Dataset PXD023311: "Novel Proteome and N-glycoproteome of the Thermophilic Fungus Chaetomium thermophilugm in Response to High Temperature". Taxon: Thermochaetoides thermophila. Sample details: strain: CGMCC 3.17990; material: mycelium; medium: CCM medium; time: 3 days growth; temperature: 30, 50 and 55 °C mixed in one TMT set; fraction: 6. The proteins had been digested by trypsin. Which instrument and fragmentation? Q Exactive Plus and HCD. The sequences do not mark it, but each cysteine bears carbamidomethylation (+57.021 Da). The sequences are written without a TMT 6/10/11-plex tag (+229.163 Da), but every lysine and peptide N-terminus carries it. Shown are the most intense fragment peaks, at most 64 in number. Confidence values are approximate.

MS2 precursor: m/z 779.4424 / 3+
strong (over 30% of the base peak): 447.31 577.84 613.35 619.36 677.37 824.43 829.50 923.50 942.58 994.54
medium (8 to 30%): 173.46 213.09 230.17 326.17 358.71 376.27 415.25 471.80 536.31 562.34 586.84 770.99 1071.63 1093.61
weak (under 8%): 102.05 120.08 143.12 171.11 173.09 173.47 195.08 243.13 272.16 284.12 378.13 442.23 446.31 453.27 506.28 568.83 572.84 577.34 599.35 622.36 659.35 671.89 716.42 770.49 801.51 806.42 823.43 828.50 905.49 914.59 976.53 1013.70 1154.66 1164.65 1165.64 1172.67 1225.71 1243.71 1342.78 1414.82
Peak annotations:
ion	m/z
E immonium	102.05
F immonium	120.08
AV-CO internal	143.12
AV internal	171.11
TA internal	173.09
tag ion	230.17
EL internal	243.13
TAV internal	272.16
y(1)	376.27
FDD internal	378.13
y(2)	447.31
ELPL internal	453.27
b(2)	506.28
y(3)	562.34
b(3)	619.36
y(4)-H2O	659.35
y(4)	677.37
b(4)	716.42
a(5)	801.51
y(5)-H2O	806.42
y(5)	824.43
b(5)	829.50
y(6)-H2O	905.49
a(6)	914.59
y(6)	923.50
b(6)	942.58
y(7)-H2O	976.53
y(7)	994.54
b(7)	1071.63
y(8)	1093.61
b(8)-H2O	1154.66
y(9)	1164.65
y(9) isotope	1165.64
b(8)	1172.67
b(9)-H2O	1225.71
b(9)	1243.71
b(10)	1342.78
Suggested sequence: FELPLLETAVAVFDDAK
Confidence: secure, 99%
Calculated mass: 2335.3081 Da
Backbone bonds with an ion: 15 of 16
Neutral mass: 2335.305 Da